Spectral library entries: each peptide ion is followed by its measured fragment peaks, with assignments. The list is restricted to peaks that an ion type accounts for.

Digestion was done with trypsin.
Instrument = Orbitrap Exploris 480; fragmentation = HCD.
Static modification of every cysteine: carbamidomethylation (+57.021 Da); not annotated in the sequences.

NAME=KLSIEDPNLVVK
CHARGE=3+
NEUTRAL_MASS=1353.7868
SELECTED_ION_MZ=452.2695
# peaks
129.102 (rel. int. 1.00) = y1-18
130.086 (rel. int. 0.38) = y1-17
147.113 (rel. int. 0.85) = y1
173.129 (rel. int. 0.29) = y3^2
242.187 (rel. int. 0.22) = b2
246.182 (rel. int. 0.45) = y2
325.187 (rel. int. 0.52) = int(PNL)
326.706 (rel. int. 0.19) = y6-17^2
327.202 (rel. int. 0.20) = int(NLV)
329.219 (rel. int. 0.18) = b3
335.218 (rel. int. 0.66) = y6^2
345.248 (rel. int. 0.28) = y3
414.308 (rel. int. 0.26) = a4
442.302 (rel. int. 0.49) = b4
445.193 (rel. int. 0.12) = int(SIED)
446.273 (rel. int. 0.13) = precursor-18^3
458.330 (rel. int. 0.26) = y4
543.352 (rel. int. 0.10) = a5
553.334 (rel. int. 0.10) = b5-18
555.352 (rel. int. 0.10) = y5-17
571.343 (rel. int. 0.28) = b5
572.376 (rel. int. 0.34) = y5
652.399 (rel. int. 0.23) = y6-17
668.361 (rel. int. 0.15) = b6-18
669.431 (rel. int. 0.73) = y6
686.373 (rel. int. 0.61) = b6
784.451 (rel. int. 0.17) = y7
897.467 (rel. int. 0.16) = b8
How sure: secure, 99%